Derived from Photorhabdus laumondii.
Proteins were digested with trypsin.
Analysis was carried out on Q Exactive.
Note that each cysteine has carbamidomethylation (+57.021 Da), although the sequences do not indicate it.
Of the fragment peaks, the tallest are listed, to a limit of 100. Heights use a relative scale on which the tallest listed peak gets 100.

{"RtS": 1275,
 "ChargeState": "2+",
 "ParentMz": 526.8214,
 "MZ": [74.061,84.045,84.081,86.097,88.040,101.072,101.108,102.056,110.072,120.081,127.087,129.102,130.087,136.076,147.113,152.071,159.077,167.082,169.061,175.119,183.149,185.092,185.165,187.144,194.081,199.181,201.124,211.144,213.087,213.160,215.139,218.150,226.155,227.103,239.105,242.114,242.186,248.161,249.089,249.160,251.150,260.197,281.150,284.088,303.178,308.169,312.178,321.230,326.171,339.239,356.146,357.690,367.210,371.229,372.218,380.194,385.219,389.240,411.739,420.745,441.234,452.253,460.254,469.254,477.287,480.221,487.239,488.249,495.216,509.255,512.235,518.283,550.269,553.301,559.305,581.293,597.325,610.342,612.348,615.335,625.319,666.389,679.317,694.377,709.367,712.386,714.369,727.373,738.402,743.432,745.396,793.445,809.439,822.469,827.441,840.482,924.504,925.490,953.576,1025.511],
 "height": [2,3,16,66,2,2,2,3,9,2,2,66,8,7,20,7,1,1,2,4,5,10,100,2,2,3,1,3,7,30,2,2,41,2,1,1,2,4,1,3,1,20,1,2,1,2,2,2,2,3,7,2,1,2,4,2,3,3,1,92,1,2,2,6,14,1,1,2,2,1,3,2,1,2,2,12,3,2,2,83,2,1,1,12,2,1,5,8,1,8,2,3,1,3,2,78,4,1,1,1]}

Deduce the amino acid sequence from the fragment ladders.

At charge 2+, a precursor m/z of 526.8214 gives a neutral mass of 1051.628 Da.

y-ion ladder, read starting at the C-terminus, from H2O plus a proton (19.018):
y1 147.113: +128.095 = K
y2 260.197: +113.084 = L/I
y3 389.240: +129.043 = E
y4 518.283: +129.043 = E
y5 615.335: +97.052 = P
y6 743.432: +128.097 = K
y7 840.482: +97.050 = P
y8 953.576: +113.094 = L/I
From the last y ion to the intact peptide (MH+): 99.06 = V

With a proton (1.007) as the starting point, the b ladder from the N-terminus reads:
b2 213.160: +212.153 = a gap that could be L/I + V
b 793.445: +580.285 = an open gap
Spacing between the final b ion and MH+ minus water: 241.18 = a gap that could be K + L/I

Spectrum assigned to VLPKPEELK (calc. 1051.628 Da). Telling L from I takes more than these masses.

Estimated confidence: very high
Peak identities:
185.165	a2
420.745	y7++
615.335	y5
840.482	y7
86.097	L/I immonium
129.102	y1-H2O
226.155	int. PK
213.160	b2
147.113	y1
260.197	y2
84.081	K-NH3 immonium
477.287	y8++
581.293	int. PKPEE
694.377	int. PKPEEL
130.087	y1-NH3
743.432	y6
356.146	int. PEE
372.218	y6++
822.469	y7-H2O
389.240	y3
597.325	y5-H2O
84.045	E-H2O immonium
793.445	b7
102.056	E immonium
339.239	int. LPK
211.144	b4-NH3++
452.253	int. PKPE
227.103	int. PE
518.283	y4
101.108	K immonium
371.229	y3-H2O
308.169	y5++
242.186	y2-H2O
411.739	y7-H2O++
953.576	y8
Probable co-eluting peptide: DPLDNLHTK (2+, m/z 526.77): b2 213.087, y2 248.161, b3 326.171, y3 385.219, y5 612.348, y6 727.373